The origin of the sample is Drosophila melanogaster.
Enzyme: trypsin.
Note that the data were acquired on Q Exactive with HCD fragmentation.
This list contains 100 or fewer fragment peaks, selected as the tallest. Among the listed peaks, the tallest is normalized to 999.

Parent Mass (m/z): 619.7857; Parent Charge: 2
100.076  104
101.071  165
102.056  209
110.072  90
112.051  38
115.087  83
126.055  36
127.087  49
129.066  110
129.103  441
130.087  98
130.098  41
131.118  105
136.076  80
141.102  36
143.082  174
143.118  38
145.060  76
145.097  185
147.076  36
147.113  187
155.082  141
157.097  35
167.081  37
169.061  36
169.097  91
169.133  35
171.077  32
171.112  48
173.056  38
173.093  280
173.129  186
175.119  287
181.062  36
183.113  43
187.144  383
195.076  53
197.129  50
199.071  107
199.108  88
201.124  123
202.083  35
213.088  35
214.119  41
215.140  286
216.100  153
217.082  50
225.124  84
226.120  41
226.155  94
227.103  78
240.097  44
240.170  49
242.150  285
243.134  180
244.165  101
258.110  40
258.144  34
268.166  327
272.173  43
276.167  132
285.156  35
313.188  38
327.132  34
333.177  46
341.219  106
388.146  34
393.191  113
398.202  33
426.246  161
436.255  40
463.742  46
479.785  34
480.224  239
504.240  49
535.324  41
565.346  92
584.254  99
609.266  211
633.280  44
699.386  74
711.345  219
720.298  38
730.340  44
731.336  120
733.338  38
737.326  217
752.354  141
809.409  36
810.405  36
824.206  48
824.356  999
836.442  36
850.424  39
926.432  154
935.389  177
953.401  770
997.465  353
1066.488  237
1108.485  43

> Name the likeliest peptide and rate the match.
ATIESQESSMR (prob. 99%)

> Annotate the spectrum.
101.071 → immonium Q
102.056 → immonium E
145.097 → a2
155.082 → b2-H2O
173.093 → b2
175.119 → y1
268.166 → b3-H2O
393.191 → y3
480.224 → y4
609.266 → y5
720.298 → y6-NH3
737.326 → y6
824.356 → y7
935.389 → y8-H2O
953.401 → y8
1066.488 → y9